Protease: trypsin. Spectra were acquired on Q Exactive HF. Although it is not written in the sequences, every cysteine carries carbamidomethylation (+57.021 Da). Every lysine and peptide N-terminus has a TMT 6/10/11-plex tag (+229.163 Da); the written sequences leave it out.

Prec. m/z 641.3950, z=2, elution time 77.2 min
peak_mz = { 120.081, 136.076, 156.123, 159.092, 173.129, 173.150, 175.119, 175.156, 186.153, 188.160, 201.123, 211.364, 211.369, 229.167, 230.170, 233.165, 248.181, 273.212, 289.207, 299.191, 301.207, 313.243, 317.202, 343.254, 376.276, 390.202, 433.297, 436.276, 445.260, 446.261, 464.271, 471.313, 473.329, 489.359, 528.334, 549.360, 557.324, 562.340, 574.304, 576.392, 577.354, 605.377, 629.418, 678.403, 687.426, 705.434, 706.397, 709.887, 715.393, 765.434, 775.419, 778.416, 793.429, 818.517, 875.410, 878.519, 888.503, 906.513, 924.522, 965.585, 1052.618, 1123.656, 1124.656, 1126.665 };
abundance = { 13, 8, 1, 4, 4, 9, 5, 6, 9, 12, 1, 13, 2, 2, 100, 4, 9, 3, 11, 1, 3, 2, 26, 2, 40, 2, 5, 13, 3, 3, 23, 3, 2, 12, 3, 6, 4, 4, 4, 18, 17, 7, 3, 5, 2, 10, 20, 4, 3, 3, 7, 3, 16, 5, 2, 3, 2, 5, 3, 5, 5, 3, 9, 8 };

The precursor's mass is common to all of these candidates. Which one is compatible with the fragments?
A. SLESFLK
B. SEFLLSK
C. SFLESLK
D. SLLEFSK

C
The b and y ion matches total 6 for A, 6 for B, 12 for C and 4 for D.

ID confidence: high
Annotation: 120.08 is imm(F); 173.13 is internal-SL-CO; 201.12 is internal-SL; 230.17 is whole tag; 289.21 is a1; 317.20 is b1; 376.28 is y1; 390.20 is internal-FLE; 436.28 is a2; 446.26 is b2-H2O; 464.27 is b2; 489.36 is y2; 549.36 is a3; 576.39 is y3; 577.35 is b3; 678.40 is a4; 687.43 is y4-H2O; 705.43 is y4; 706.40 is b4; 765.43 is a5; 775.42 is b5-H2O; 793.43 is b5; 818.52 is y5; 878.52 is a6; 888.50 is b6-H2O; 906.51 is b6; 965.59 is y6